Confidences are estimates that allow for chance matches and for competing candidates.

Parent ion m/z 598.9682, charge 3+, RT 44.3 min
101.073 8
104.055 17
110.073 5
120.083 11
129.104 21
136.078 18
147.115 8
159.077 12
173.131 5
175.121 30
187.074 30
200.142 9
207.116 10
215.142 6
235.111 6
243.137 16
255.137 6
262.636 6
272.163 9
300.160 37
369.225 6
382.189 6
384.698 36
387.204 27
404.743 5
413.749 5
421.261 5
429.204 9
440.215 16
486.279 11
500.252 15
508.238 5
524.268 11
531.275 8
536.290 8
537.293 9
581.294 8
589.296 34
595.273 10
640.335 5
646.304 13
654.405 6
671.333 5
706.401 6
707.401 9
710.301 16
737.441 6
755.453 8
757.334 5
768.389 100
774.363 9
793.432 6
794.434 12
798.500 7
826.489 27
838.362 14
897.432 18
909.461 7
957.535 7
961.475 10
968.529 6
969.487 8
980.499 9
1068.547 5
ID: ISRPSLTAMQDSWM(ox)R [confident]
PTMs: oxidation on M14; Calculated monoisotopic mass: 1793.8553 Da; Intensity explained: 25%; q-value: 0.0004; From protein: ABC transporter permease (oppC, A0A1D2KNP5); Position in protein: 27-41; Species: Brochothrix thermosphacta; Precursor neutral mass: 1793.883 Da; Stretches of unproven order: I1-L6, W13-M14
Fragment annotation: 175.121 (y1) | 508.238 (y3) | 595.273 (y4) | 710.301 (y5) | 838.362 (y6) | 654.405 (b6) | 755.453 (b7) | 826.489 (b8) | 413.749 (b8^2) | 957.535 (b9) | 531.275 (y4-CH4SO) | 646.304 (y5-CH4SO) | 774.363 (y6-CH4SO) | 737.441 (b7-H2O) | 369.225 (b7-H2O^2) | 404.743 (b8-H2O^2) | 173.131 (a2) | 798.500 (a8) | 101.073 (Q immonium) | 104.055 (M immonium)

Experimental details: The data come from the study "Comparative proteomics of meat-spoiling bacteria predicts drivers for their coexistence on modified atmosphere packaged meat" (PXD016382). Conditions of this sample: material: bacterial cells; medium: meat simulation medium; time: exponential growth phase. The proteins underwent trypsin digestion. Acquired on Q Exactive HF-X with HCD.